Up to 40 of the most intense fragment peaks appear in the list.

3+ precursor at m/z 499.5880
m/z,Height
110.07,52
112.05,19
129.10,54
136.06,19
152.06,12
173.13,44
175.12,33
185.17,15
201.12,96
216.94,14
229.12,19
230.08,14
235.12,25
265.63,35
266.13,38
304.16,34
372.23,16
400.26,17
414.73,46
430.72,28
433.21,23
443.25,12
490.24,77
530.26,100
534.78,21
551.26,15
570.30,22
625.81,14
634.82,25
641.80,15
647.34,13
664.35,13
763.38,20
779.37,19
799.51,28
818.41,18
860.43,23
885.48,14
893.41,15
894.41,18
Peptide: DLEAHIDTANKNR
Confidence: good, 90%
Molecular formula: C61H101N21O23
Theoretical neutral mass: 1495.7379 Da
Precursor mass error: +2.8 ppm
Order not fixed by the main ion series: D1-L2, H5-I6, D7-N12
Fragment annotation: a2 (201.12) | imm(H) (110.07) | y1 (175.12) | y11²⁺ (634.82) | y10²⁺ (570.30) | y9²⁺ (534.78) | b2 (229.12) | y7 (818.41) | y11-H2O²⁺ (625.81)

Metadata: Sample origin: Mus musculus. Cleaved with trypsin. Acquisition details: instrument Q Exactive HF-X, fragmentation HCD.